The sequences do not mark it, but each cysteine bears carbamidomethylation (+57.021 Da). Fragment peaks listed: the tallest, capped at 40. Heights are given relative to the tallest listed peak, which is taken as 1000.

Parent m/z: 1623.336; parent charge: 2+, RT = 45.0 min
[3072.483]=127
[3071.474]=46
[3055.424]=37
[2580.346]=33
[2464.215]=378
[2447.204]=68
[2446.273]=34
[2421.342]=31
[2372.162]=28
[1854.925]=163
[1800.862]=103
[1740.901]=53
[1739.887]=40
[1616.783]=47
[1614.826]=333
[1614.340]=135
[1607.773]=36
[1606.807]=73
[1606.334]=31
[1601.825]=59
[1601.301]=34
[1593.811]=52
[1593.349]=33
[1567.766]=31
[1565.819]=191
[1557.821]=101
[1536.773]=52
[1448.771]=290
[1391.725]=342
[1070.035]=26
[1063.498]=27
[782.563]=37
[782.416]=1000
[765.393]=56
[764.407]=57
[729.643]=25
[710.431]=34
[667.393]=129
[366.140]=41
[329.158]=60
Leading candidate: DGRPLKDGPNIQTSFLDNVATLNIFQTDR, probability 80%; else DGRPLKDPGNIQTSFLDNVATLNIFQTDR, probability 10%
The order of two neighbouring residues is in doubt.
Precursor neutral mass: 3244.657 Da
Peaks accounted for for the first candidate: 782.416 is b7 | 2464.215 is y22 | 1391.725 is y12 | 1614.826 is p-NH3²⁺ | 1565.819 is y28²⁺ | 1854.925 is b17 | 1614.340 is p-H2O²⁺ | 667.393 is b6 | 2447.204 is y22-NH3 | 329.158 is b3 | 1601.825 is y14-H2O | 764.407 is b7-H2O | 765.393 is b7-NH3 | 1740.901 is b16 13C | 1739.887 is b16 | 2446.273 is y22-H2O | 2580.346 is b24 | 1070.035 is b20²⁺

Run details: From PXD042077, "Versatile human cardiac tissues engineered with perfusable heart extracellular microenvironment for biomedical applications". The origin of the sample is Sus scrofa domesticus. Sample details: material: decellularized heart extracellular matrix hydrogel. Peptides were produced with trypsin as the protease. Spectra were recorded on Q Exactive HF using HCD fragmentation.